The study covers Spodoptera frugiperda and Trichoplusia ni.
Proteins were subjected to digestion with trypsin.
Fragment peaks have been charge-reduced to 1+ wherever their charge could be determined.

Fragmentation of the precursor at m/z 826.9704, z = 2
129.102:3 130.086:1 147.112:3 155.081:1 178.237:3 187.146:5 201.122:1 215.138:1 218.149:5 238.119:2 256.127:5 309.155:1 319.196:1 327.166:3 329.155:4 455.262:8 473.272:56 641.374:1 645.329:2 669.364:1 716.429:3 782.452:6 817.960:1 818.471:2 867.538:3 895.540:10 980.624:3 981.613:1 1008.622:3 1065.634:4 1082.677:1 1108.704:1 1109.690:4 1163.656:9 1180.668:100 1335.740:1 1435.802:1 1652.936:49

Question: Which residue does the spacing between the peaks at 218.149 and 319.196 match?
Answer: The gap amounts to 101.047; the matching residue is threonine (T) at residue mass 101.048.

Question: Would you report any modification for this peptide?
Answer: No, there is none to report.

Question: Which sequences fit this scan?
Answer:
* RGDINILLLGDPGTAK - 0.99

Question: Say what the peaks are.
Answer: y_1 +K 147.112 | y_2 +A 218.149 | y_3 +T 319.196 | y_5 +PG 473.272 | y_7 +GD 645.329 | b_3 +RGD 329.155 | b_6 +INI 669.364 | b_7 +L 782.452 | b_8 +L 895.540 | b_9 +L 1008.622 | b_10 +G 1065.634 | b_11 +D 1180.668 | b_14 +PGT 1435.802 | y_1-H2O 129.102 | y_1-NH3 130.086 | y_2-NH3 201.122 | y_5-H2O 455.262 | b_11-NH3 1163.656 | a_6 641.374 | a_8 867.538 | a_9 980.624 | parent-H2O(2+) 817.960 | parent-NH3(2+) 818.471 | parent 1652.936 | int. PG 155.081 | int. PGT-H2O 238.119 | int. PGT 256.127 | int. PGTA 327.166

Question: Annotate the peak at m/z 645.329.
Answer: The annotation at m/z 645.329 is y_7, which stands for the last 7 residues (GDPGTAK), charge 1+.

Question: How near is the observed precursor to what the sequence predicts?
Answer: Referenced to the computed m/z of 826.9701, the error is +0.3 ppm.

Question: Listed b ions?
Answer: b3, b6, b7, b8, b9, b10, b11 and b14.

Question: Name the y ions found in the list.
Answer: y1, y2, y3, y5 and y7.